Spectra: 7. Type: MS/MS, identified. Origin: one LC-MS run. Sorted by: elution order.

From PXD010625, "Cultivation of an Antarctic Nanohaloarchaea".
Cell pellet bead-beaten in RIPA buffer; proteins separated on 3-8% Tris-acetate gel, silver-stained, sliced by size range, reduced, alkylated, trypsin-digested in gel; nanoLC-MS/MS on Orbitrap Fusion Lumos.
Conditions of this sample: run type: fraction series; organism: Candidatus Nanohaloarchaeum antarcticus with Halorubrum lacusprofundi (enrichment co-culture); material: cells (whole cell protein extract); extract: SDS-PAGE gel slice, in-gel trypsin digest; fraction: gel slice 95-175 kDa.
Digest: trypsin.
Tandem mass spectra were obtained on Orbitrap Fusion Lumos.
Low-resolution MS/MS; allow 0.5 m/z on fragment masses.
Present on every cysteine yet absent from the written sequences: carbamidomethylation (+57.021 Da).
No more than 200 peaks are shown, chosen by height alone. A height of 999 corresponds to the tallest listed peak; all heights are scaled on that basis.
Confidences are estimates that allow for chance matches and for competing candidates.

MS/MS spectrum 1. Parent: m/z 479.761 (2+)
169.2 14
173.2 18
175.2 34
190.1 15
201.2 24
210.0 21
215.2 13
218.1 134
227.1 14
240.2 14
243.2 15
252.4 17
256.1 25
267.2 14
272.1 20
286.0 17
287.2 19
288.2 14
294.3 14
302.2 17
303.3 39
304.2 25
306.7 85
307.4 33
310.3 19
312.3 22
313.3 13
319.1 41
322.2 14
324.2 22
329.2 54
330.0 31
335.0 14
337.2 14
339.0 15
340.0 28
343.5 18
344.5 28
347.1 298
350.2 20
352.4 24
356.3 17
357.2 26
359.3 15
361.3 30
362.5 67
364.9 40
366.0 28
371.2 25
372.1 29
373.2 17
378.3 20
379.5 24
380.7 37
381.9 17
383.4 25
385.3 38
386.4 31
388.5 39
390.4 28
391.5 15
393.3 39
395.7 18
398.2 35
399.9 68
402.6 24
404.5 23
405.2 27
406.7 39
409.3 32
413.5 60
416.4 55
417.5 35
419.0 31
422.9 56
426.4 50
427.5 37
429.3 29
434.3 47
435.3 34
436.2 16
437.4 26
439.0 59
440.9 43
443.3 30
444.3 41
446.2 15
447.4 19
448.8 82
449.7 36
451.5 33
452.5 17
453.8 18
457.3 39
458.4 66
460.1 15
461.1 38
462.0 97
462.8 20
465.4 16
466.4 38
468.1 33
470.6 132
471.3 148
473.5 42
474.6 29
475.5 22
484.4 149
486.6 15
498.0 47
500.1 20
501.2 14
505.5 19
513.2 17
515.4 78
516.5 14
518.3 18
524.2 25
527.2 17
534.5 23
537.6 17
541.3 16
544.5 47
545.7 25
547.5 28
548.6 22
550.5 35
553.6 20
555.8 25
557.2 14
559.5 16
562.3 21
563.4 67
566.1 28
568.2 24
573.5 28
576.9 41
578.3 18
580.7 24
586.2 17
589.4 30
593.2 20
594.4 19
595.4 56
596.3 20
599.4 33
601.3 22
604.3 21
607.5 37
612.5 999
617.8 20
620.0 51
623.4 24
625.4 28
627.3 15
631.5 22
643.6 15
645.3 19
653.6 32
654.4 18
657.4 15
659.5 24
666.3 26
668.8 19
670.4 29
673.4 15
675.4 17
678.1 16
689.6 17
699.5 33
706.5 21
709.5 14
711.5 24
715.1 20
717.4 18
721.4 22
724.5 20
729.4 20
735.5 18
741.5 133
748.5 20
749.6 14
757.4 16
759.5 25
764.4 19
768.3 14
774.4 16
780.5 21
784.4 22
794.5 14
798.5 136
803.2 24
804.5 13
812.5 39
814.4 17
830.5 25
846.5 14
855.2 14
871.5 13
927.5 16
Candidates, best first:
  CGEPVIRK: 0.99
PTMs: only the fixed ones; Calculated mass: 957.5066 Da; Bonds covered: 6 of 7
Peak identities: b2 (218.1), y2 (303.3), y5^2 (306.7), a3 (319.1), b3 (347.1), y3 (416.4), parent-H2O^2 (470.6), y5 (612.5), y6 (741.5), y7-H2O (780.5), y7 (798.5), b7 (812.5)

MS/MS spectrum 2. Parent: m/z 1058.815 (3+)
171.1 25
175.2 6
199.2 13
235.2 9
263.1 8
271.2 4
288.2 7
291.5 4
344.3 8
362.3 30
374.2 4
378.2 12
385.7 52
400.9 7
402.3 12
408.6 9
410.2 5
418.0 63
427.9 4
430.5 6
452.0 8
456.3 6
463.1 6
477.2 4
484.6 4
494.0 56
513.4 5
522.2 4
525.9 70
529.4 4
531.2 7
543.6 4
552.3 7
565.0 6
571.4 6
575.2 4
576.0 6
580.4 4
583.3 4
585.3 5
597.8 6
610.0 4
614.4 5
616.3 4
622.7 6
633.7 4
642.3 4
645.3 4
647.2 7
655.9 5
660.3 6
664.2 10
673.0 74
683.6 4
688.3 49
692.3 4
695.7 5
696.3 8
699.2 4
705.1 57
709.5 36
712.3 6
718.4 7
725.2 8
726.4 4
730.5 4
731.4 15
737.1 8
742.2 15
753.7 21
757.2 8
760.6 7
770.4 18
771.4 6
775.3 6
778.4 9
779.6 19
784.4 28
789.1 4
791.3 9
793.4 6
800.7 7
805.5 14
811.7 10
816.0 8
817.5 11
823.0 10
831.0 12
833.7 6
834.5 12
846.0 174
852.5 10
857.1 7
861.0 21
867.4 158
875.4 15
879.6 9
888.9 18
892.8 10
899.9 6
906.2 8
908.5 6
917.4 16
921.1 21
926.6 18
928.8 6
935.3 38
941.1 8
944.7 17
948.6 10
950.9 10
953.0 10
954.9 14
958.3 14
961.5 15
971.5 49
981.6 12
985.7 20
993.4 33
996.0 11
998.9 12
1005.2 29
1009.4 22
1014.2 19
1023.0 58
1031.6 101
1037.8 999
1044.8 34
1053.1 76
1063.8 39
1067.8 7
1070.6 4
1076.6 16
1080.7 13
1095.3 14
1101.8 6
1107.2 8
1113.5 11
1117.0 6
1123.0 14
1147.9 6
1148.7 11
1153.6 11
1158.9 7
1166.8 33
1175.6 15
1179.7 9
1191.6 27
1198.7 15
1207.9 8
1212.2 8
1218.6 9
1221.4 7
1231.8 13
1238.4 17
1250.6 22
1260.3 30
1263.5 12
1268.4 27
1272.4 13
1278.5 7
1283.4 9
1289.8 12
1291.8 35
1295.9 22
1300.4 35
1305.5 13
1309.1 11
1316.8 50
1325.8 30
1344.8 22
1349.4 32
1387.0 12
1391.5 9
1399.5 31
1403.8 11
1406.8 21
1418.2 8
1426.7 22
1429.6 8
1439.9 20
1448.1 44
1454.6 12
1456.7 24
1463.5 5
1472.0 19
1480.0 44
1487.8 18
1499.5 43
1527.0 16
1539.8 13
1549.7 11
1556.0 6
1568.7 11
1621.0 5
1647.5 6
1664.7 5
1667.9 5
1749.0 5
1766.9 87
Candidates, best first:
  VVYVDGETADERGYPDTAADTDM(ox)RENLR: 0.90
PTMs: oxidation on M23; Calculated mass: 3173.4208 Da; Bonds covered: 6 of 27
Peak identities: a2 (171.1), b3 (362.3), y6^2 (418.0), y12^2 (705.1), y18^3 (709.5), y23^3 (867.4), y16^2 (921.1), b10-H2O (1031.6), parent-H2O^3 (1053.1), y18^2 (1063.8), y23^2 (1300.4), b16 (1766.9)

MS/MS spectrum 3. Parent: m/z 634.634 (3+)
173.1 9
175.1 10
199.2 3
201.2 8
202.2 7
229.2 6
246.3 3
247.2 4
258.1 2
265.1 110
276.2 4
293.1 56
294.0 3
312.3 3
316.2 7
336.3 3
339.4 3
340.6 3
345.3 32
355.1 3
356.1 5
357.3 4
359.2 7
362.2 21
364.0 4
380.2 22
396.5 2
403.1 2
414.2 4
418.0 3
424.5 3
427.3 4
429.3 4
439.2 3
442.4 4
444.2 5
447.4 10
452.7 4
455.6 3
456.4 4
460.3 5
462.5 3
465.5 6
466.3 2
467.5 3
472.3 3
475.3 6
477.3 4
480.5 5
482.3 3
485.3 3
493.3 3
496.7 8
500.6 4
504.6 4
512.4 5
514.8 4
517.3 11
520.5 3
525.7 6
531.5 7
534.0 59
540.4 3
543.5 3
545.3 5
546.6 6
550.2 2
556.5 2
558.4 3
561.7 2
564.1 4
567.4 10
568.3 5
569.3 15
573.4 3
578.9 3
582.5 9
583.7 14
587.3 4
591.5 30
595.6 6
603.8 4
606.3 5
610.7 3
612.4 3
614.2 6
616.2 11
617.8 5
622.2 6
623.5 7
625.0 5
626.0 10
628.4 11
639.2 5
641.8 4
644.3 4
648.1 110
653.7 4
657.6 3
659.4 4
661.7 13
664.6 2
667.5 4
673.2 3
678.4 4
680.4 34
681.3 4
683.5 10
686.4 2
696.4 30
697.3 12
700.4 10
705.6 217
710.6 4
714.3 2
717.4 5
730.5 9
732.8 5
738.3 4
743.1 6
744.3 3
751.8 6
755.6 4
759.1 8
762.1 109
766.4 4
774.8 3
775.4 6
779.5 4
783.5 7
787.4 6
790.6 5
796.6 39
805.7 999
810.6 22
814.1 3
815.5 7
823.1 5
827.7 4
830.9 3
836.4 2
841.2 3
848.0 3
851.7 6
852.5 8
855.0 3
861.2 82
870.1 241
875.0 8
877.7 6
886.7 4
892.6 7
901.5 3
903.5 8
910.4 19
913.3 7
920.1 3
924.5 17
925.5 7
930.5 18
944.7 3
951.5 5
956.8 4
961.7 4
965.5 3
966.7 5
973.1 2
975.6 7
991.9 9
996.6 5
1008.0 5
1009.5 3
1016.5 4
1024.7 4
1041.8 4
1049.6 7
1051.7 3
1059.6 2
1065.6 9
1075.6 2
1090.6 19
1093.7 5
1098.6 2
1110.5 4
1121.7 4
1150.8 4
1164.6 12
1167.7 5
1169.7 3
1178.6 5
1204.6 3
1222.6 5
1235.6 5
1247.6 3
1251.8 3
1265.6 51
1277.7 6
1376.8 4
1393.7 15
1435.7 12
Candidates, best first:
  YESIDLDRTEYGDVAR: 0.99
PTMs: none; Calculated mass: 1900.8803 Da; Bonds covered: 9 of 15
Peak identities: a2 (265.1), b2 (293.1), y3 (345.3), b3-H2O (362.2), b3 (380.2), y9^2 (534.0), y10^2 (591.5), y11^2 (648.1), y6 (680.4), y6 iso1 (681.3), y12-H2O^2 (696.4), y12^2 (705.6), y13^2 (762.1), y14-H2O^2 (796.6), y14^2 (805.7), y15-H2O^2 (861.2), y15^2 (870.1)

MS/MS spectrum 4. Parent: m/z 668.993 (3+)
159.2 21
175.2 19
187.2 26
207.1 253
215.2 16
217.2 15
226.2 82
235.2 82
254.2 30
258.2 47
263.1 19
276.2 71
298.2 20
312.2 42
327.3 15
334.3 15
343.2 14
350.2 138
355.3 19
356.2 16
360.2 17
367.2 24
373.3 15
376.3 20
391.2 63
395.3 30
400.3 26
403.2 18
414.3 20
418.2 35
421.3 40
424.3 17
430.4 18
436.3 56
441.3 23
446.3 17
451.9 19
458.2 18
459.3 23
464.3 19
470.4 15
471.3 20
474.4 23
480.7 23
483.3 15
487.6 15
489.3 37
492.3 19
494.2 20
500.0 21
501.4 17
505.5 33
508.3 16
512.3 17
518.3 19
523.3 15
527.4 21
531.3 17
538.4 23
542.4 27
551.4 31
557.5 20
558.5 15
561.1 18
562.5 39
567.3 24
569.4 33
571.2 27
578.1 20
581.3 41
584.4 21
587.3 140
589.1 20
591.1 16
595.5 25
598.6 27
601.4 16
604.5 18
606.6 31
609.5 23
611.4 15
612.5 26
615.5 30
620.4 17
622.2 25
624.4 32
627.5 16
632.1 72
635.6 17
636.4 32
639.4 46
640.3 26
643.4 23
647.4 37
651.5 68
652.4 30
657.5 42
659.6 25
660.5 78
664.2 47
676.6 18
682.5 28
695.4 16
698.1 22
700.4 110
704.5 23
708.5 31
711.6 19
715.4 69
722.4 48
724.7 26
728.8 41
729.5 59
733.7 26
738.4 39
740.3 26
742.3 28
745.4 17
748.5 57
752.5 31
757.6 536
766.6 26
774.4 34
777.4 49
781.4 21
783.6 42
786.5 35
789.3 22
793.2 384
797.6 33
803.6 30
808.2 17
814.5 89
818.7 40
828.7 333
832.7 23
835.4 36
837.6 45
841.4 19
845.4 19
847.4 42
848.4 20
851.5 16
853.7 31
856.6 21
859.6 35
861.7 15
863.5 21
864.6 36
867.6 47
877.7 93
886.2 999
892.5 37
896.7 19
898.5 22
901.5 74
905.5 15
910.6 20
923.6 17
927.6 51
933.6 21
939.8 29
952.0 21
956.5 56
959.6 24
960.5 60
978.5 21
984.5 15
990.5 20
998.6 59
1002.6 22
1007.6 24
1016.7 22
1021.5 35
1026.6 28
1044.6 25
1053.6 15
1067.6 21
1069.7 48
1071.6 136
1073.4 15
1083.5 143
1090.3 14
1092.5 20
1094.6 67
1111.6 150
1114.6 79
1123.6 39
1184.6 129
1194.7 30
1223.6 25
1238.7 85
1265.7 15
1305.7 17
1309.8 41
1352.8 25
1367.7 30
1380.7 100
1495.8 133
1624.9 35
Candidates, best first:
  SFDAAGWRPTTDLPVDEK: 0.99
PTMs: none; Calculated mass: 2003.9589 Da; Bonds covered: 10 of 17
Peak identities: imm. W (159.2), a2 (207.1), b2 (235.2), y2-H2O (258.2), y2 (276.2), b3 (350.2), y3 (391.2), b4 (421.3), y5 (587.3), y6 (700.4), y13^2 (757.6), y14^2 (793.2), y15^2 (828.7), y16-NH3^2 (877.7), y16^2 (886.2), y8-H2O (898.5), y17^2 (959.6), b10-H2O (1071.6), y10 (1114.6), y13-H2O (1495.8)

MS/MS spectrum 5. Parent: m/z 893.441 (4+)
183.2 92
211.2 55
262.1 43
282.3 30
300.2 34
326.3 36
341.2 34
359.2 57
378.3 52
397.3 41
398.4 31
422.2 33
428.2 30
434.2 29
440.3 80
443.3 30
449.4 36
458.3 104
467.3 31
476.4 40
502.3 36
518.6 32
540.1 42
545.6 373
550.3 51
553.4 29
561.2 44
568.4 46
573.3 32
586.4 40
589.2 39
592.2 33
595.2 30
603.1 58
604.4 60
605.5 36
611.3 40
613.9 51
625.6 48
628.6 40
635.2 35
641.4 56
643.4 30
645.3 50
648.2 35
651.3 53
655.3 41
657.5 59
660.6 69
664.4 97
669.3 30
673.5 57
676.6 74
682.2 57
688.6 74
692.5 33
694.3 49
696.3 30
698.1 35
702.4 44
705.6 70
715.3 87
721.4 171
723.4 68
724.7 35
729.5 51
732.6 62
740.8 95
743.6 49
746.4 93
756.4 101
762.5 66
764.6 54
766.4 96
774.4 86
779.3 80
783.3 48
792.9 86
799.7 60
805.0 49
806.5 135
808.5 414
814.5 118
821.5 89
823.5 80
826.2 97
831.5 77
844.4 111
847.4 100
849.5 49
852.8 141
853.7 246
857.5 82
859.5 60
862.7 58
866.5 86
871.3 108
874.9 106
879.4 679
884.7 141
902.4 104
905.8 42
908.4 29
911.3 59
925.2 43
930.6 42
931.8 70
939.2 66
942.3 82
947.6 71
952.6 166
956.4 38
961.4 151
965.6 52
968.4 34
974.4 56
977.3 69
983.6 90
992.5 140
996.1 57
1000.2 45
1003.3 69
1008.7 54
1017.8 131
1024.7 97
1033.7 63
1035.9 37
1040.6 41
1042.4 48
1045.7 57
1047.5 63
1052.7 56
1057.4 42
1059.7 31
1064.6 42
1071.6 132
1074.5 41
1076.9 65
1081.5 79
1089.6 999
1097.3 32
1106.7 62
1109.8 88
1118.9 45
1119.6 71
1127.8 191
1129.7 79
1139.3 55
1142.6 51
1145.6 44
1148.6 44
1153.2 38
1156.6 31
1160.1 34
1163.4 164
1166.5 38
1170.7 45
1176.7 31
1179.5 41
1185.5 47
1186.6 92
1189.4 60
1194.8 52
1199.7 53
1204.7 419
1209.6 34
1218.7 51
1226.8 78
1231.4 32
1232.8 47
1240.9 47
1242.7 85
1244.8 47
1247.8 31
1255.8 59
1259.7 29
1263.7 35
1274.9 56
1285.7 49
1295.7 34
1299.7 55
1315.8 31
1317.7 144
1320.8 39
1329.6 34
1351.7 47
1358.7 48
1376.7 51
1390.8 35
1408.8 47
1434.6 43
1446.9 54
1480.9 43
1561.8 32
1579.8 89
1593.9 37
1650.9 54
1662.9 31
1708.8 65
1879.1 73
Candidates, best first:
  TSTSVQGLEGSDTLKGTSATFNALDPIASGNTASGSK: 0.99
PTMs: none; Calculated mass: 3569.7333 Da; Bonds covered: 20 of 36
Peak identities: b4-H2O (359.2), y4 (378.3), y10^2 (440.3), y5 (449.4), b5-H2O (458.3), b5 (476.4), y12^2 (545.6), y6 (550.3), b6-H2O (586.4), b6 (604.4), b7-H2O (643.4), y7 (664.4), y8 (721.4), a8 (746.4), b8-H2O (756.4), b8 (774.4), y9 (808.5), b18-H2O^2 (866.5), y27^3 (871.3), y10 (879.4), b20-H2O^2 (952.6), b20^2 (961.4), y11 (992.5), b11 (1047.5), y12-H2O (1071.6), y12 (1089.6), b23^2 (1127.8), y13-H2O (1186.6), y13 (1204.7), b13 (1263.7), y14-H2O (1299.7), y14 (1317.7), b14-H2O (1358.7), b14 (1376.7), b17 (1662.9)

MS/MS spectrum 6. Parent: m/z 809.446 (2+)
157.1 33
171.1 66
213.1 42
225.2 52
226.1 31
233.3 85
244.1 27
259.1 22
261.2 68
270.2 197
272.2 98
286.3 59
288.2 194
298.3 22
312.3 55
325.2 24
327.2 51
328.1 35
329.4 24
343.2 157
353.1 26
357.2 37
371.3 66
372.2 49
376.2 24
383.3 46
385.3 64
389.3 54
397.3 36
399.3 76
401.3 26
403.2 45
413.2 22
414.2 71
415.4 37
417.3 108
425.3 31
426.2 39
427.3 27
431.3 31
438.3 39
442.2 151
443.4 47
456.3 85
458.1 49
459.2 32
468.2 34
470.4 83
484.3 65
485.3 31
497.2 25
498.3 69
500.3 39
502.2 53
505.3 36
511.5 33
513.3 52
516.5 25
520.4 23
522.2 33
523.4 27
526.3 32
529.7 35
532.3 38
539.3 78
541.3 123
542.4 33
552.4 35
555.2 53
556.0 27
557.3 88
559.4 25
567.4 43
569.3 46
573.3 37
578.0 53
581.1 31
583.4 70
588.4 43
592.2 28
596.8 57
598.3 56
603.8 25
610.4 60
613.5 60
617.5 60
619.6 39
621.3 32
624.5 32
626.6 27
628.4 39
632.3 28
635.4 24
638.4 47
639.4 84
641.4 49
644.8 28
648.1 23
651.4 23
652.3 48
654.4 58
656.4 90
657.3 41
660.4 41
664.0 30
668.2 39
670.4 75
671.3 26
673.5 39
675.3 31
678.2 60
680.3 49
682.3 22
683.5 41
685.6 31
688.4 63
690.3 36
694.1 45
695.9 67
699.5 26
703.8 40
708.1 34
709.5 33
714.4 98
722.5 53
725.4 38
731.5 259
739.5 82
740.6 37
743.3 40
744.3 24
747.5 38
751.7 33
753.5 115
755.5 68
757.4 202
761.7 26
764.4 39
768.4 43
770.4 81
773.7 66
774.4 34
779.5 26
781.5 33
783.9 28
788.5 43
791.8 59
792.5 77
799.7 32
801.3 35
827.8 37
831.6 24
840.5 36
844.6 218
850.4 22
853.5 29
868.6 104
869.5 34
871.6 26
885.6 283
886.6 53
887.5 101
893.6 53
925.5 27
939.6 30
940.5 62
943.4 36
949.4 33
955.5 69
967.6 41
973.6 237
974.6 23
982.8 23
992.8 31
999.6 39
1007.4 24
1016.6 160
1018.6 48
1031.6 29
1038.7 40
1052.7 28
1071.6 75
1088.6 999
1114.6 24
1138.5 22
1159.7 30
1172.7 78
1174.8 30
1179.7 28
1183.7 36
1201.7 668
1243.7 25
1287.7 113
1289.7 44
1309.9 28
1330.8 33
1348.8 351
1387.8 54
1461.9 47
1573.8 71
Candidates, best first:
  GVLFIDEINTLDIR: 0.99
PTMs: none; Calculated mass: 1616.8774 Da; Bonds covered: 8 of 13
Peak identities: b3 (270.2), y2 (288.2), y3-H2O (385.3), a4 (389.3), b4-H2O (399.3), y3 (403.2), b4 (417.3), y4-H2O (498.3), y6-NH3 (714.4), y6 (731.5), b7-NH3 (757.4), y7 (844.6), b8 (887.5), y8-H2O (955.5), y8 (973.6), y8 iso1 (974.6), y9-NH3 (1071.6), y9 (1088.6), y10 (1201.7), y11 (1348.8)

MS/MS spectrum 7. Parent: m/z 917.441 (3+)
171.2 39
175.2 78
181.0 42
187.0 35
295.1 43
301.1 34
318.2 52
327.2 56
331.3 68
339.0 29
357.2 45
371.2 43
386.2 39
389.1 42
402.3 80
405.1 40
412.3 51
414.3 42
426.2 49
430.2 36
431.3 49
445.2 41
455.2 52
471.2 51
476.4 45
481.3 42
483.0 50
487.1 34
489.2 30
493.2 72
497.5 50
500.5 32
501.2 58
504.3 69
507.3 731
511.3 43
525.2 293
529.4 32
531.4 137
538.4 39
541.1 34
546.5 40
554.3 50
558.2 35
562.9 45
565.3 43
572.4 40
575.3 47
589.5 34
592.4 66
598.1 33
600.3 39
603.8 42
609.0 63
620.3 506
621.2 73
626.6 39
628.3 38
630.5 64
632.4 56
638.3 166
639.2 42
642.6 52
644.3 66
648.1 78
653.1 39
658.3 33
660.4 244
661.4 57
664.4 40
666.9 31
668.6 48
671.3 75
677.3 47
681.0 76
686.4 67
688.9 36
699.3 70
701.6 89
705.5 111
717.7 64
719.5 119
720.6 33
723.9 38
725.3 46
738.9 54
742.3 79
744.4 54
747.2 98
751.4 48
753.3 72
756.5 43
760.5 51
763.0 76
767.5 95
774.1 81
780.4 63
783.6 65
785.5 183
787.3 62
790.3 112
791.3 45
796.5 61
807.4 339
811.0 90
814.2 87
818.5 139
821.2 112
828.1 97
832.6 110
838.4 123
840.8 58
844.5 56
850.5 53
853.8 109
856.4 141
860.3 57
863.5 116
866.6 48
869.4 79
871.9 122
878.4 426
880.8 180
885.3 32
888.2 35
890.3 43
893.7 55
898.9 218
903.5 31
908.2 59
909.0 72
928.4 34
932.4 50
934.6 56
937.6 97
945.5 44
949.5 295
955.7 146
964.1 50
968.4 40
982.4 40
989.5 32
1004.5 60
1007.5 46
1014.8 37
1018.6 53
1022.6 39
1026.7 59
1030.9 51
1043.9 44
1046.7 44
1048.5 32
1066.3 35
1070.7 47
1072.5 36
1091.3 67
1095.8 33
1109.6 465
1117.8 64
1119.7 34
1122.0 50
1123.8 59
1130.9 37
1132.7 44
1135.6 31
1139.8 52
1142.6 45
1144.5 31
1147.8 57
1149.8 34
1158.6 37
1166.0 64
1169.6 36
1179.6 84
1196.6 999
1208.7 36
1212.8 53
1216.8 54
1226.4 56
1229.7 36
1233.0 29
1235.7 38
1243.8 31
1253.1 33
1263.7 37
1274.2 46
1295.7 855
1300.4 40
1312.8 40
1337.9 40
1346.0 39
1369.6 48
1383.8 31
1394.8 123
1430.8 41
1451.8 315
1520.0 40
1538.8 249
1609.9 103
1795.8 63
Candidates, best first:
  (pyro)-QTGGPTIFAVADASGVVSCAAFEEAGVR: 0.99
PTMs: cyclisation to pyroglutamate on the N-terminus; Calculated mass: 2749.3017 Da; Bonds covered: 22 of 27
Peak identities: y1 (175.2), b4 (327.2), y3 (331.3), y4 (402.3), b6-H2O (507.3), b6 (525.2), y5 (531.4), b7-H2O (620.3), b7-H2O iso1 (621.2), b7 (638.3), b7 iso1 (639.2), y6 (660.4), y6 iso1 (661.4), b16-H2O^2 (719.5), b8 (785.5), y7 (807.4), b9-H2O (838.4), b9 (856.4), y8 (878.4), y18^2 (898.9), b10-H2O (937.6), y9 (949.5), b10 (955.7), b11 (1026.7), y10 (1109.6), y11-NH3 (1179.6), y11 (1196.6), y12 (1295.7), y13 (1394.8), y14 (1451.8), y15 (1538.8), y16 (1609.9)